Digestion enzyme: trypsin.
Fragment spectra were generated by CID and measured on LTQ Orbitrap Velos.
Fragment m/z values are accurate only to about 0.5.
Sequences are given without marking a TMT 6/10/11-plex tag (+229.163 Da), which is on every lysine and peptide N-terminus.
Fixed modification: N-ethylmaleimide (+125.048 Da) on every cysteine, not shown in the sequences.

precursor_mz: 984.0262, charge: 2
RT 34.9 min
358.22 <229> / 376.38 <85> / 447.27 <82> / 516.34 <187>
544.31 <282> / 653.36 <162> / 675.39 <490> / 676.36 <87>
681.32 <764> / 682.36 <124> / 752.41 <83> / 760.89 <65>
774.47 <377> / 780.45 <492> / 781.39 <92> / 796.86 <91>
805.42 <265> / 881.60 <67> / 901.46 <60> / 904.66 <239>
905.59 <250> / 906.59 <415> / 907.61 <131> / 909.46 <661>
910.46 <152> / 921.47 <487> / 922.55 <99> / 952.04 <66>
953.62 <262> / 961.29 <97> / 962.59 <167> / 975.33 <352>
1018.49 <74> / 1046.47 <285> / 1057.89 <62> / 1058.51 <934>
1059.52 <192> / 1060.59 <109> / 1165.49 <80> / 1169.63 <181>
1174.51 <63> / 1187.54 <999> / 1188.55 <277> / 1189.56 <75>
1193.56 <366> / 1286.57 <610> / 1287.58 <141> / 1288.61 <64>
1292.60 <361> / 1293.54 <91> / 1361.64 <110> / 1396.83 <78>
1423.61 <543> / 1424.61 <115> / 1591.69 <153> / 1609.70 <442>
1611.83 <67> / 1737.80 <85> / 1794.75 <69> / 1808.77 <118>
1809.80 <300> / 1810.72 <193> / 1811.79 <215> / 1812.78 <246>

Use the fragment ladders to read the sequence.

The precursor ion at m/z 984.0262 carries charge 2+, so its neutral mass is 1966.038 Da.

y ladder, starting at 19.018 for water plus a proton, read from the C-terminus:
y1 376.38: +357.36 = K(+229.16)
y2 447.27: +70.89 = A
y3 675.39: +228.12 = C(+125.05)
y4 774.47: +99.08 = V
y5 921.47: +147.00 = F
y6 1058.51: +137.04 = H
y7 1187.54: +129.03 = E
y8 1286.57: +99.03 = V
y9 1423.61: +137.04 = H
y10 1609.70: +186.09 = W
Step from the last y ion to MH+: 357.35 = Q with the terminal +229.16

b ions, from the N-terminus, starting at a proton (1.007):
b1 358.22: +357.21 = Q with the terminal +229.16
b2 544.31: +186.09 = W
b3 681.32: +137.01 = H
b4 780.45: +99.13 = V
b5 909.46: +129.01 = E
b6 1046.47: +137.01 = H
b7 1193.56: +147.09 = F
b8 1292.60: +99.04 = V
b10 1591.69: +299.09 = a mass that would fit A + C(+125.05), or L/I + W
Final b -> MH+ less water: 357.34 = K(+229.16)

The matching peptide is QWHVEHFVCAK; 1966.029 Da is its calculated mass.

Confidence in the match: 0.99
Identified fragments: 358.22 = b1, 376.38 = y1, 447.27 = y2, 516.34 = a2, 544.31 = b2, 653.36 = a3, 675.39 = y3, 676.36 = y3 isotope, 681.32 = b3, 682.36 = b3 isotope, 752.41 = a4, 760.89 = b9 2+, 774.47 = y4, 780.45 = b4, 781.39 = b4 isotope, 805.42 = y10 2+, 909.46 = b5, 910.46 = b5 isotope, 921.47 = y5, 922.55 = y5 isotope, 975.33 = precursor-H2O 2+, 1018.49 = a6, 1046.47 = b6, 1058.51 = y6, 1059.52 = y6 isotope, 1165.49 = a7, 1169.63 = y7-H2O, 1187.54 = y7, 1188.55 = y7 isotope, 1193.56 = b7, 1286.57 = y8, 1287.58 = y8 isotope, 1292.60 = b8, 1293.54 = b8 isotope, 1423.61 = y9, 1424.61 = y9 isotope, 1591.69 = b10, 1609.70 = y10